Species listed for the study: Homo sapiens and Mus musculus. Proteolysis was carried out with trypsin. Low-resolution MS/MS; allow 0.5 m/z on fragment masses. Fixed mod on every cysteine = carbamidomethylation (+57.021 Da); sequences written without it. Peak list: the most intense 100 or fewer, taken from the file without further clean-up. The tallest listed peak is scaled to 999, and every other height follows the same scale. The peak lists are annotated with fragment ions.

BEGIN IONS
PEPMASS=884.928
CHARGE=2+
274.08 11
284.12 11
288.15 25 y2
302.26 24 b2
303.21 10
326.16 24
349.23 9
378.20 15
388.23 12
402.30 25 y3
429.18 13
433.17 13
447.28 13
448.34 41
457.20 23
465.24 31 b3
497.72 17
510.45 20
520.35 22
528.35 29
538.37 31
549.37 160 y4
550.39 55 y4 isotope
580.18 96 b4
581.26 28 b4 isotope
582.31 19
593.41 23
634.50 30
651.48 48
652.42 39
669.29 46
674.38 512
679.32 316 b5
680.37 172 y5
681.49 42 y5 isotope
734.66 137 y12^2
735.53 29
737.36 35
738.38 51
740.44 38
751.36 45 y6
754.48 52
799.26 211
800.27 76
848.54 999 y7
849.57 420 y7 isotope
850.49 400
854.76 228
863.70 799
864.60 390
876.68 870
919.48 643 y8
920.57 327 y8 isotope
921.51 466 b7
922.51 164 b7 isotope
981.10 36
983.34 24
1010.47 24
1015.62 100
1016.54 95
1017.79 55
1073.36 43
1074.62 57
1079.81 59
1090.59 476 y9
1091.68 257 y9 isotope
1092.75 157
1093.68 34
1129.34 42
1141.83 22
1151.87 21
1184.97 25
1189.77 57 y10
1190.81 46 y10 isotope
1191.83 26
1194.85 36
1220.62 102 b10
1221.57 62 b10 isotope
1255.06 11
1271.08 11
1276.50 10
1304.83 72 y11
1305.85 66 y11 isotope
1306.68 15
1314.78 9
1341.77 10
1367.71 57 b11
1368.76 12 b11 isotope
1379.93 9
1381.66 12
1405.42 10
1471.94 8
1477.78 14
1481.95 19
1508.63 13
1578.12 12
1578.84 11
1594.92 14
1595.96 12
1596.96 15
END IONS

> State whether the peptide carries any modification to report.
Yes, it carries carbamylation on K6.

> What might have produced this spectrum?
1. DWYDVK[+43.0058]APAMFNIR - very likely, 90%

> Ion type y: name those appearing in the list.
y2, y3, y4, y5, y6, y7, y8, y9, y10, y11 and y12.

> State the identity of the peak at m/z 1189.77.
m/z 1189.77: y10, the last 10 residues (VKAPAMFNIR), charge 1+.

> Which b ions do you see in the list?
b2, b3, b4, b5, b7, b10 and b11.